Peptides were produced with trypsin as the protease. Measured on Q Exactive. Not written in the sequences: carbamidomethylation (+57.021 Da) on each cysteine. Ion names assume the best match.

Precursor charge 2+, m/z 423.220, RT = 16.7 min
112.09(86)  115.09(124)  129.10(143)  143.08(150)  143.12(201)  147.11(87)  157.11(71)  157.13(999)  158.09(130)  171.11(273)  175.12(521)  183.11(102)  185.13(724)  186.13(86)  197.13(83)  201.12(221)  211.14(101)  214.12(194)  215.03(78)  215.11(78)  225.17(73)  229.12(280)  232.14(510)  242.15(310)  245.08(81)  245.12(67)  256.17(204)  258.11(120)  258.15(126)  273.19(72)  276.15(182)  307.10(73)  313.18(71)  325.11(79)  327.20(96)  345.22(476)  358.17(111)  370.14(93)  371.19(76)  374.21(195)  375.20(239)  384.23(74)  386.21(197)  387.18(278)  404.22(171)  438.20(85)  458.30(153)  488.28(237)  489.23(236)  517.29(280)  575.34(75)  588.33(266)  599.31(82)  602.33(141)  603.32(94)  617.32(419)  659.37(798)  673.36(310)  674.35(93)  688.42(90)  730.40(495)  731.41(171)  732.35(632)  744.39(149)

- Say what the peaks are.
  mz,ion
112.09,imm. R-NH3
157.11,y1-H2O
158.09,y1-NH3
175.12,y1
201.12,a2
229.12,b2
358.17,b3
375.20,y3
488.28,y4
599.31,y5-H2O
617.32,y5
732.35,y6

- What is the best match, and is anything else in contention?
  IDEIAER
Est. probability: 85%
Lower-ranked matches: LDELAER (prob. 10%)
Likely interfering peptide: VAALDAAGR (2+), giving b2 171.11, y2 232.14, b3 242.15, y4 374.21, y6 602.33, y7 673.36